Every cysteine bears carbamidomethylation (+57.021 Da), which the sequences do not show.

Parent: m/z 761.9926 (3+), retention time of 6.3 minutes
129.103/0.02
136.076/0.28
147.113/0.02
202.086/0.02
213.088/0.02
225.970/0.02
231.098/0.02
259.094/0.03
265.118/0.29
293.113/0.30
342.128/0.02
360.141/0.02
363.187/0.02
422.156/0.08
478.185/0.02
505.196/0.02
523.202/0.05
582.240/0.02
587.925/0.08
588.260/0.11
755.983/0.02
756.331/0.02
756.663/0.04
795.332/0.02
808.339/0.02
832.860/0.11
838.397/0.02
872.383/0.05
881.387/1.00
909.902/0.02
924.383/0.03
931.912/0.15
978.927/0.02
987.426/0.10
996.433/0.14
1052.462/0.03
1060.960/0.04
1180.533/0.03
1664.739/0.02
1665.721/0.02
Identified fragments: 147.113 [y1 +K], 363.187 [y3 +SE], 795.332 [y7], 924.383 [y8 +E], 1180.533 [y11 +GAK], 832.860 [y15(2+)], 881.387 [y16(2+) +P], 931.912 [y17(2+) +T], 996.433 [y18(2+) +E], 1060.960 [y19(2+) +E], 293.113 [b2 +YE], 422.156 [b3 +E], 523.202 [b4 +T], 129.103 [y1-H2O], 872.383 [y16-H2O(2+)], 987.426 [y18-H2O(2+)], 505.196 [b4-H2O], 265.118 [a2], 755.983 [prec-H2O(3+)], 213.088 [ET-H2O internal], 231.098 [ET internal], 259.094 [EE internal], 342.128 [EET-H2O internal], 360.141 [EET internal], 582.240 [PPEEE internal], 136.076 [immonium Y]
Top hit: YEETPPEEEGAKEESSESEK (near certain, 99%)
Calculated mass: 2282.9550 Da | Precursor error: +0.4 ppm | Observed mass: 2282.956 Da | Order not shown by the fragments: P6-E9, G10-K12, E14-E17, S18-E19

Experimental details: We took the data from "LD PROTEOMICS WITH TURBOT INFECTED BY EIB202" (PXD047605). Organism: Scophthalmus maximus. Conditions of this sample: material: liver lipid droplets; time: 48 hours post-injection; treatment: PBS injection (control). Digest: trypsin. Instrument: Q Exactive HF (fragmentation by HCD).